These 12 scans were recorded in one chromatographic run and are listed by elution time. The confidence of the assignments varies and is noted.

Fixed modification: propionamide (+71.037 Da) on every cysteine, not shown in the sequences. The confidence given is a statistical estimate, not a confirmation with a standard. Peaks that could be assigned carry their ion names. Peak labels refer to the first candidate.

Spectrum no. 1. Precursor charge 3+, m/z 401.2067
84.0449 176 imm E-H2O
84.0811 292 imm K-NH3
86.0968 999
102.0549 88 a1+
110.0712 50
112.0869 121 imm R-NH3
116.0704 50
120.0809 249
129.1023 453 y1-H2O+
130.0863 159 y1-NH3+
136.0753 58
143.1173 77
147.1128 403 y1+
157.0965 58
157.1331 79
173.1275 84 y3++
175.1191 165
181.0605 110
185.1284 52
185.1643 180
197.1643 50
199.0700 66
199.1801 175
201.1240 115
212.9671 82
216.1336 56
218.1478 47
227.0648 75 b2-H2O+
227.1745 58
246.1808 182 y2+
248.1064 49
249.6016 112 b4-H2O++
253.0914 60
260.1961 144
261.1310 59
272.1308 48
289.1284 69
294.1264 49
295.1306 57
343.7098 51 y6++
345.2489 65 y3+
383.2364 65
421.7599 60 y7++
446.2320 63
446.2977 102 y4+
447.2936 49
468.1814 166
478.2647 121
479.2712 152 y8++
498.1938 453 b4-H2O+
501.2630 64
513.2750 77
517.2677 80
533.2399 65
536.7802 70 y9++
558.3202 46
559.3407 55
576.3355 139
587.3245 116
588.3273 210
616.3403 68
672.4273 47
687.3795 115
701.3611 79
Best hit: EDDRPE(+14.02)TVVK
Estimated confidence: 0.85
Other contenders: something unlisted (0.15)
Intensity explained: 39%; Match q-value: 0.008; Organism: Bos taurus

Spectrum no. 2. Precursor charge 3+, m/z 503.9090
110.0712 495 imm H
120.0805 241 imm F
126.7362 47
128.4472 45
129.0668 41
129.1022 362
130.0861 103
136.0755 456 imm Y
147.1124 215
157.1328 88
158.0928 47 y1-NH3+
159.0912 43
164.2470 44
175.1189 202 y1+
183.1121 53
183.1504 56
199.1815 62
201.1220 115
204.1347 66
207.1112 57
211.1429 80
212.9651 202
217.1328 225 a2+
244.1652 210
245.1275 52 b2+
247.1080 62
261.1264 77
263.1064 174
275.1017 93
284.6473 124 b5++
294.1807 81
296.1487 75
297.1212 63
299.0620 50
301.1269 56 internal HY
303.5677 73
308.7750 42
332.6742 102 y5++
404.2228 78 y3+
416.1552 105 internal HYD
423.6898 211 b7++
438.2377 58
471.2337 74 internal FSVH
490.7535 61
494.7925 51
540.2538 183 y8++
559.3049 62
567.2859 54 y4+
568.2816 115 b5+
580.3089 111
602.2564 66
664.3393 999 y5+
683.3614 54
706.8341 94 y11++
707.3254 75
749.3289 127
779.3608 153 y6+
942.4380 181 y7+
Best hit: PFSVHYDPYTQR
Estimated confidence: 0.99
Intensity explained: 56%; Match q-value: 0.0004; Organism: Bos taurus

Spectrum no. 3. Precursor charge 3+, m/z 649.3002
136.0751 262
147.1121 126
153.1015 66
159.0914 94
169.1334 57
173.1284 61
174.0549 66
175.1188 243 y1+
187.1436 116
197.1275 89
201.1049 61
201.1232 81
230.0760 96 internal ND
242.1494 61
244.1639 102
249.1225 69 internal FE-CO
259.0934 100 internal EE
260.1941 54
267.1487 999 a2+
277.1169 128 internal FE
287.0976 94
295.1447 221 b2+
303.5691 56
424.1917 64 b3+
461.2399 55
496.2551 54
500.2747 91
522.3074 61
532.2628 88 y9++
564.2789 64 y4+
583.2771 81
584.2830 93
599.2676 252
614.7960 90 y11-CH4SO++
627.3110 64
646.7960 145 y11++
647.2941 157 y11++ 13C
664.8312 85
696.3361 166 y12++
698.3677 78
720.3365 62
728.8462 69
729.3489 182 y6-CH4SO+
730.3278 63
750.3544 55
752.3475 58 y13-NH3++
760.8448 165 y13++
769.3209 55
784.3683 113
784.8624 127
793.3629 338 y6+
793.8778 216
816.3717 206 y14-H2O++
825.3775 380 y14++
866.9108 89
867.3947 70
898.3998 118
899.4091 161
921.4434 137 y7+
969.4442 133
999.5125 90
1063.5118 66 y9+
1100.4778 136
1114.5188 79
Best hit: FFEEVNDAAKNDM(+15.99)LER via the M+2 peak
Estimated confidence: 0.99
Intensity explained: 51%; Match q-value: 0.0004; Organism: Bos taurus

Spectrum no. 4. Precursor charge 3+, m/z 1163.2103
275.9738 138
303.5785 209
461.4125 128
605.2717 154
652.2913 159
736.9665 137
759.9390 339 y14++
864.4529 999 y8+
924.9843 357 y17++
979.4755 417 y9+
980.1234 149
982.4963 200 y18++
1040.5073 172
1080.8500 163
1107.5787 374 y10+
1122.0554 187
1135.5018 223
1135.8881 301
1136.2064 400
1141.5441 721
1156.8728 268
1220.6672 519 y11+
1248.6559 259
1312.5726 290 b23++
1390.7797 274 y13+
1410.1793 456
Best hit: M(+15.99)VNN(+0.98)GHSFNVEYDDSQDKAVLKDGPLTGTYR
Estimated confidence: 0.40
Other contenders: M(+15.99)VNNGHSFN(+0.98)VEYDDSQDKAVLKDGPLTGTYR (0.30); M(+15.99)VNNGHSFNVEYDDSQDKAVLKDGPLTGTYR via the M+1 peak (0.10); M(+15.99)VN(+0.98)NGHSFNVEYDDSQDKAVLKDGPLTGTYR (0.05); something unlisted (0.15)
The 1 Da shift has two readings: isotope or deamidation.
Organism: Bos taurus

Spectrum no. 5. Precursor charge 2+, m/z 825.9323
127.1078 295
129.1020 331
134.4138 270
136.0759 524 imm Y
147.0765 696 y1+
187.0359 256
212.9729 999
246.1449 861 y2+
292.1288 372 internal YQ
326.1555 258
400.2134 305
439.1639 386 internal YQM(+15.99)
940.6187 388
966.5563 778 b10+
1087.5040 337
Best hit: IGSLKVGDPVYQM(+15.99)VQ via the M+1 peak
Estimated confidence: 0.60
Other contenders: something unlisted (0.40)

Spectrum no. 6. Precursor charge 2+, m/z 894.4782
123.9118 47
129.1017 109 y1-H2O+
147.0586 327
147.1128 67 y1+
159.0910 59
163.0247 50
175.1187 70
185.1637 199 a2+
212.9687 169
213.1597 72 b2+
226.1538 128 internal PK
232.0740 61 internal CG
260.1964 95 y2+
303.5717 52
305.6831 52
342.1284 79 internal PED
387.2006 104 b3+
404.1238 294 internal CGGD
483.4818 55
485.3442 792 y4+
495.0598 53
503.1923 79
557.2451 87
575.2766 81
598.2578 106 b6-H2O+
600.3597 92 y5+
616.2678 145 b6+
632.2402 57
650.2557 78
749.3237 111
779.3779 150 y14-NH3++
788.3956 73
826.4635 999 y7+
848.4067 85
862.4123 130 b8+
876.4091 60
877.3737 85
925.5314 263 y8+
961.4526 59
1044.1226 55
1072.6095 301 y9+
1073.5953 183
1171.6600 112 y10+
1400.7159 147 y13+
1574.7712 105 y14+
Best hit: VLCGGDVFVPEDPKLK via the M+1 peak
Estimated confidence: 0.99
Intensity explained: 69%; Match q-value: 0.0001; Organism: Bos taurus

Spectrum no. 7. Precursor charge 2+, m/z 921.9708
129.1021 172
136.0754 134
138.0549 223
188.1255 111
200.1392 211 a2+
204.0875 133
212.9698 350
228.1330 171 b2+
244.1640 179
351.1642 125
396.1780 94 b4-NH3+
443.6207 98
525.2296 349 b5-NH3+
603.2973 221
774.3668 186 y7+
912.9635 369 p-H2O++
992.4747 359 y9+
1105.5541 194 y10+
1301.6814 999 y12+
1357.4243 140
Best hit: QVANEPVLAFTQGSPER
Estimated confidence: 0.90
Intensity explained: 61%; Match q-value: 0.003; Organism: Bos taurus

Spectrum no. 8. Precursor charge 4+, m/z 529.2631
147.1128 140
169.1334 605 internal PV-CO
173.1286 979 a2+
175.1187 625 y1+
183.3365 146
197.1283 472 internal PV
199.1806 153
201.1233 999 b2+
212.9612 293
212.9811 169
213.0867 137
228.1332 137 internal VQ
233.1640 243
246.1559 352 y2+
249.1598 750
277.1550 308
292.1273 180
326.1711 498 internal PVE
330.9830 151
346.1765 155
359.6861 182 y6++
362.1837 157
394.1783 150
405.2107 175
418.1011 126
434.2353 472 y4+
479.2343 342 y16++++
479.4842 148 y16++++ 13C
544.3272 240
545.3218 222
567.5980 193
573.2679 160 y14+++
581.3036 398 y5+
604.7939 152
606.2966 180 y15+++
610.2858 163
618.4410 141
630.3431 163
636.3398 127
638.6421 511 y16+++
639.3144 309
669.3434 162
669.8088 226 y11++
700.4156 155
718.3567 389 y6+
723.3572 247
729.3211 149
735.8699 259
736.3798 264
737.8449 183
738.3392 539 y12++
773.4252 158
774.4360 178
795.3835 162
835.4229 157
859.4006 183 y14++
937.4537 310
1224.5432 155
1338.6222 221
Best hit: VTPVELHDYVQN(+0.98)HFTSAR
Estimated confidence: 0.65
Other contenders: VTPVELHDYVQ(+0.98)NHFTSAR (0.35)
Positional isomers that this scan does not fully resolve.

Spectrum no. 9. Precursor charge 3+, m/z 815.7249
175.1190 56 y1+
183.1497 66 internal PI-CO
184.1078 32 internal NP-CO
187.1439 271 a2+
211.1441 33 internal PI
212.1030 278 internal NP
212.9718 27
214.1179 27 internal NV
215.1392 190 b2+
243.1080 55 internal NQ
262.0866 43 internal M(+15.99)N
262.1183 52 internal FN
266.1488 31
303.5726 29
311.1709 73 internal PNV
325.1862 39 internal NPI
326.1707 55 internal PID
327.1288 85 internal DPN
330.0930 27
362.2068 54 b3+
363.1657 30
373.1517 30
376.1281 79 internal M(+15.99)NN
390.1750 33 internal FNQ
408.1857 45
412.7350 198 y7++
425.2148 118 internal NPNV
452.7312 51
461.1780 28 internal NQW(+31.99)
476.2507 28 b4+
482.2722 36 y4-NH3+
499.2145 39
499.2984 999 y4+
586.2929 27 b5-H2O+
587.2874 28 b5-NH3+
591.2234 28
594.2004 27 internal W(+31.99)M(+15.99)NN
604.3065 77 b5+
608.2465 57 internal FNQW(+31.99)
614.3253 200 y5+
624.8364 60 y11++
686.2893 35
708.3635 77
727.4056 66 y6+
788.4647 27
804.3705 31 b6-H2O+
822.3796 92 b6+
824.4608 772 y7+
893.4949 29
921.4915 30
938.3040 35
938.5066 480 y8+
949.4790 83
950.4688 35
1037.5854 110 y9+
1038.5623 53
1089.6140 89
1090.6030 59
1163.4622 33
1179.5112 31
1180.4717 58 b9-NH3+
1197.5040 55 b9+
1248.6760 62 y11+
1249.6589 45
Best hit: TLFNQW(+31.99)M(+15.99)NNPNVNPIDPNLR
Estimated confidence: 0.90
Intensity explained: 84%; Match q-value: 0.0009; Organism: Bos taurus

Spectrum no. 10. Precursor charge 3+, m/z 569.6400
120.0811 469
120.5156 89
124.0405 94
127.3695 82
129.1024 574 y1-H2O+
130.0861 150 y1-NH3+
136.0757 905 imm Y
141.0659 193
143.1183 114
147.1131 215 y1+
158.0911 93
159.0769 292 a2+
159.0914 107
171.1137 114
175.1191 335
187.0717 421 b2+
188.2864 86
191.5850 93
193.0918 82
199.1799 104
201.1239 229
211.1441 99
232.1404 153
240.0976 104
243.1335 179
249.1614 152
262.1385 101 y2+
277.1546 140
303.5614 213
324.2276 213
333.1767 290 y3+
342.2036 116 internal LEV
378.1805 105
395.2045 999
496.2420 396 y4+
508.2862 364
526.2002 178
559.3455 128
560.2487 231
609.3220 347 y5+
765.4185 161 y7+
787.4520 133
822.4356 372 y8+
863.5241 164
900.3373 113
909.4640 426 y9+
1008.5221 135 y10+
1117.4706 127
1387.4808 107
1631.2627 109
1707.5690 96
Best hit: GEVGLLEVSGGVLYADK via the M+1 peak
Estimated confidence: 0.99
Intensity explained: 43%; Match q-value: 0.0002; Organism: Bos taurus

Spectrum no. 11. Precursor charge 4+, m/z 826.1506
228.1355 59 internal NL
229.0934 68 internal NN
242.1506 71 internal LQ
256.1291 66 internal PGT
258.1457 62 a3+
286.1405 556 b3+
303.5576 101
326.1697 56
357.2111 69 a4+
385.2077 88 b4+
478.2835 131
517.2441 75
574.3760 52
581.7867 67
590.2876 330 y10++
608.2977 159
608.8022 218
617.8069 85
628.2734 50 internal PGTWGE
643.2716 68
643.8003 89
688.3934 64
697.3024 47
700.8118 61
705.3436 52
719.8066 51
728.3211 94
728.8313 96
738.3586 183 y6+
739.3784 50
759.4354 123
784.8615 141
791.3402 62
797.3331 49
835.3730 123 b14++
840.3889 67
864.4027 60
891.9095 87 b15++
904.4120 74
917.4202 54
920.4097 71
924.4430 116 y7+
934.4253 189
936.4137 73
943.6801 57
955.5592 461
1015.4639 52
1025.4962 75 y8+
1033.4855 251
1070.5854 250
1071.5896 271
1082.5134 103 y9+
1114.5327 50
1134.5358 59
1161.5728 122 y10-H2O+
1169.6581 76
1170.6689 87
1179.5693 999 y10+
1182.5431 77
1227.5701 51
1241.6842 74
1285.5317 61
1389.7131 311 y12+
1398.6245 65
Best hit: DVAVSFYHFDLM(+15.99)NNLQPLPGTWGEYLEK via the M+2 peak
Estimated confidence: 0.85
Other contenders: something unlisted (0.15)
Intensity explained: 44%; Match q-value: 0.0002; Organism: Bos taurus

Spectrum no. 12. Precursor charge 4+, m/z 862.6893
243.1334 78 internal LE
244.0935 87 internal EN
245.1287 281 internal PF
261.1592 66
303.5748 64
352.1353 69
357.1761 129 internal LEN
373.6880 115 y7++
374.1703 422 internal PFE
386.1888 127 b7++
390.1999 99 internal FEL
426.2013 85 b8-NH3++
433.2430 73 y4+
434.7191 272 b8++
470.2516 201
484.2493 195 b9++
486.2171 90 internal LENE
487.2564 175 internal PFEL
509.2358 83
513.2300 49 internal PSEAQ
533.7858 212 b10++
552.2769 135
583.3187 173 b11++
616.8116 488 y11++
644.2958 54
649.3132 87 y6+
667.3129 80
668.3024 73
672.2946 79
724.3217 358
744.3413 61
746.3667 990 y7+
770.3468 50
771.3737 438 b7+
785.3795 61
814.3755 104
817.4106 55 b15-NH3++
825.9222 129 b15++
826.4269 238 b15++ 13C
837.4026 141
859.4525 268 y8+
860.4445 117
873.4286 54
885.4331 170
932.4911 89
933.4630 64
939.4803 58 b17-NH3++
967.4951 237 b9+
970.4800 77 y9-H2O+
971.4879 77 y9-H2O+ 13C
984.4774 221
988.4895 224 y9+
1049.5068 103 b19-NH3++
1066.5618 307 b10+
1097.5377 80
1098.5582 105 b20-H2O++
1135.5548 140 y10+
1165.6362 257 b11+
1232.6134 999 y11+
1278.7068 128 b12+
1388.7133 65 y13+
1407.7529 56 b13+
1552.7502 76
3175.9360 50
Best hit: SAIRDNNPVVVLENELMYGVPFELPSEAQSK via the M+2 peak
Estimated confidence: 0.98
Intensity explained: 76%; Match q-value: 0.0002; Organism: Bos taurus

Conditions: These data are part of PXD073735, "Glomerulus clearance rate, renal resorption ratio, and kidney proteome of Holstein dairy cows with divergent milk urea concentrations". The sample derives from Bos taurus. The sample: strain: German Holstein; material: kidney cortex and medulla; medium: total mixed ration, 15% crude protein. Digest: trypsin. The peptides were measured on Q Exactive HF.